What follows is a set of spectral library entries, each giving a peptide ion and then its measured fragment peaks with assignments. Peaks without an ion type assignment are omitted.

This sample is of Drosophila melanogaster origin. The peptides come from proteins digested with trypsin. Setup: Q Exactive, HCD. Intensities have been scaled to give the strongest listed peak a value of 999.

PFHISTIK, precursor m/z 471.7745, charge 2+
110.072|999 "imm H"
120.081|395 "imm F"
129.102|536 "y1-H2O"
130.086|502 "y1-NH3"
147.113|593 "y1"
217.133|626 "a2"
223.155|170 "HI-CO internal"
245.128|102 "b2"
251.150|218 "HI internal"
260.197|105 "y2"
285.134|181 "FH internal"
349.713|330 "y6^2+"
382.186|228 "b3"
398.219|83 "FHI internal"
423.249|94 "y7^2+"
439.231|76 "HIST internal"
448.277|322 "y4"
495.275|83 "b4"
561.361|261 "y5"
665.343|77 "b6-H2O"
698.419|277 "y6"
845.487|154 "y7"
Estimated probability: 0.99